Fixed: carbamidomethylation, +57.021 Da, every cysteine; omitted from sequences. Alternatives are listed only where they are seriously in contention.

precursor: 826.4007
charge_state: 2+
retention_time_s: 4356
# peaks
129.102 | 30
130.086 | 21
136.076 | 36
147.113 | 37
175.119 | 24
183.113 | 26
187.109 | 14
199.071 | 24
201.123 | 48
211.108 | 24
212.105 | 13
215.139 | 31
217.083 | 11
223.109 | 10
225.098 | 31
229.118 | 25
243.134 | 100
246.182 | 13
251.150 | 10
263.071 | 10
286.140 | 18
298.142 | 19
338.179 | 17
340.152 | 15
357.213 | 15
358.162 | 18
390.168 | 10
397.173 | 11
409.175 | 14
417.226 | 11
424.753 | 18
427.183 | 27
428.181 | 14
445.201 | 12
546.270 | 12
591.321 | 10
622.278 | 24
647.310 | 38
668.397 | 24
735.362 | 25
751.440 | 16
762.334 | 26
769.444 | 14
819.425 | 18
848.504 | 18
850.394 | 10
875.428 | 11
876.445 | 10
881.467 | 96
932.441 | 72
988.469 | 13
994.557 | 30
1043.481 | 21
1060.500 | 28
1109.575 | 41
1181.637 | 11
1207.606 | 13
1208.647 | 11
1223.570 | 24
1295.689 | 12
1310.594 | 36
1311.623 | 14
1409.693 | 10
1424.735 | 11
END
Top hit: LEVSYQGLDTENQR, 99%
Mods: none; Elemental formula: C69H110N20O27; Calculated monoisotopic mass: 1650.7849 Da; Backbone bonds with an ion: 11 of 13; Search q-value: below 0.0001; Protein: Girdin (Ccdc88a, Q5SNZ0); Species: Mus musculus
What each peak is:
  136.076 immonium Y
  175.119 y1
  215.139 a2
  243.134 b2
  286.140 int. GLD
  417.226 y3
  546.270 y4
  647.310 y5
  762.334 y6
  875.428 y7
  932.441 y8
  988.469 b9-NH3
  1043.481 y9-NH3
  1060.500 y9
  1223.570 y10
  1310.594 y11
  1409.693 y12

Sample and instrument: The sample material stems from Mus musculus. Recorded for this sample: genotype: wild type. Proteins were cut into peptides with trypsin. Spectra were acquired by HCD fragmentation.